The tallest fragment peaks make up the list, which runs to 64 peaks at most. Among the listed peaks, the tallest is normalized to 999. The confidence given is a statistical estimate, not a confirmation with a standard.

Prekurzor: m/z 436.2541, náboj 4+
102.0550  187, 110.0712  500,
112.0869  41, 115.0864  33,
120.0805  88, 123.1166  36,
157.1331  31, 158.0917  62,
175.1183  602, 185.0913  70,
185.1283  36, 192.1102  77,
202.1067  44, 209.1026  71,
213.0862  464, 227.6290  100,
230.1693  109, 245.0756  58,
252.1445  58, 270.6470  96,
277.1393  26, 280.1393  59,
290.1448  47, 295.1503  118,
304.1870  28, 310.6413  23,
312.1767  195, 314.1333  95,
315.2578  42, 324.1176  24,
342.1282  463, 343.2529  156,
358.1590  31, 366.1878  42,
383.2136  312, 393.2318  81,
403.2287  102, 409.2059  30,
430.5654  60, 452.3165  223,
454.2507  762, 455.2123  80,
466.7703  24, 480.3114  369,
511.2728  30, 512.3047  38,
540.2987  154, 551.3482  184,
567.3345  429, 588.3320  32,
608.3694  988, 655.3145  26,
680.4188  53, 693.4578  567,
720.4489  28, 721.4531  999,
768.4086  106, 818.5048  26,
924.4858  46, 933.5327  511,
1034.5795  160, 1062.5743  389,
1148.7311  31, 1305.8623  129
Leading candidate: (tmt)-LHAGLPDELLAAHR - 99%
Formula: C75[13C]4H129N22[15N]O21; Bonds covered: 13 of 13; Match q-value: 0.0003; Protein match: ENTH domain-containing protein (NEMVEDRAFT_v1g172080, A7SM92); Protein positions: 234-247; Organism: Nematostella vectensis; Neutral mass: 1740.987 Da; Order not shown by the fragments: none
Ion assignments:
| m/z | ion |
|---|---|
| 102.0550 | Imm-E |
| 110.0712 | Imm-H |
| 112.0869 | Imm-R-NH3 |
| 157.1331 | internal-LA-CO |
| 158.0917 | y1-NH3 |
| 175.1183 | y1 |
| 185.0913 | internal-PD-CO |
| 185.1283 | internal-LA |
| 192.1102 | y3^2 |
| 209.1026 | internal-HA |
| 213.0862 | internal-PD |
| 227.6290 | y4^2 |
| 230.1693 | tag ion |
| 245.0756 | internal-DE |
| 280.1393 | internal-AAH |
| 295.1503 | y2-NH3 |
| 312.1767 | y2 |
| 315.2578 | a1 |
| 324.1176 | internal-PDE-H2O |
| 342.1282 | internal-PDE |
| 343.2529 | b1 |
| 358.1590 | internal-DEL |
| 366.1878 | y3-NH3 |
| 383.2136 | y3 |
| 452.3165 | a2 |
| 454.2507 | y4 |
| 455.2123 | internal-LPDE |
| 480.3114 | b2 |
| 511.2728 | y9^2 |
| 551.3482 | b3 |
| 567.3345 | y5 |
| 588.3320 | b9^2 |
| 608.3694 | b4 |
| 680.4188 | y6 |
| 693.4578 | a5 |
| 721.4531 | b5 |
| 818.5048 | b6 |
| 924.4858 | y8 |
| 933.5327 | b7 |
| 1034.5795 | a8 |
| 1062.5743 | b8 |

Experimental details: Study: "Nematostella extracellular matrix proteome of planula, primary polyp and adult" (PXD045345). The material is from Nematostella vectensis. The peptides come from proteins digested with trypsin. Mass spectrometer used: Q Exactive.